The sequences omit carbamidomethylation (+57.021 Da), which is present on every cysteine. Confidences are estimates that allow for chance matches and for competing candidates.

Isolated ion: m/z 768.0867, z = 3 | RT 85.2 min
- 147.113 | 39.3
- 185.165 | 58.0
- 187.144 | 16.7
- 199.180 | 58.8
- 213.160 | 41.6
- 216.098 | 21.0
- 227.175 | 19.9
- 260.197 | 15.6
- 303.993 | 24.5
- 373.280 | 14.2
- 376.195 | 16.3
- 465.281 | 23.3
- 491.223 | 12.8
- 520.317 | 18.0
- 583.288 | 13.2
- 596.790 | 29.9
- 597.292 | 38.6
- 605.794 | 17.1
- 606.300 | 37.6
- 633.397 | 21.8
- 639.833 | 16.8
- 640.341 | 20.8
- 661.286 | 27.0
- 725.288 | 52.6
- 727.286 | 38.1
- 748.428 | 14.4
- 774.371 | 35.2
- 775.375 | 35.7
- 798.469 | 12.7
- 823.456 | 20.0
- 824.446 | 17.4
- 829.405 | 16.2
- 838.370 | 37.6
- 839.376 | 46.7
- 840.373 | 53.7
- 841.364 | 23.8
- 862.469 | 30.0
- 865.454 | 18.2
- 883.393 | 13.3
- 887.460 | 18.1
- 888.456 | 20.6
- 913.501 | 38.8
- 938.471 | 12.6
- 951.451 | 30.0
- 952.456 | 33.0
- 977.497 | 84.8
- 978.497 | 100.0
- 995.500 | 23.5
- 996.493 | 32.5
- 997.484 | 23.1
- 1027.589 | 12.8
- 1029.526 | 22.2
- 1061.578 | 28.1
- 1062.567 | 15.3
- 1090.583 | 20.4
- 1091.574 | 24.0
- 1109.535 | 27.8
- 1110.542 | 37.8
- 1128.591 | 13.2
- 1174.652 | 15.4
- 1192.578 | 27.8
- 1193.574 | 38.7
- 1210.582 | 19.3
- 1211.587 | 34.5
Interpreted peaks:
- y1, 147.113
- y2, 260.197
- y15-H2O²⁺, 824.446
- y7, 829.405
- b8, 865.454
- y9, 1029.526
- b10, 1061.578
- y10, 1128.591
- b11, 1174.652
Matches:
- ALAFHPVEPVLVTVSEDHTLK (0.90)
Modifications: none
Molecular formula: C106H168N26O31
Intensity explained: 10%
From protein: Striatin-3 isoform X1 (strn3, A0A8M2B571)
Residues: 405-425
Taxon: Danio rerio

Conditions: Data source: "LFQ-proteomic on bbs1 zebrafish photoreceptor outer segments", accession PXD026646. The sample is from Danio rerio. Recorded for this sample: material: photoreceptor outer segments (retina); genotype: bbs1 knockout; time: adult, 5 months; extract: sucrose gradient enriched outer segments. The digesting enzyme was trypsin. Data were collected with HCD fragmentation on Q Exactive HF.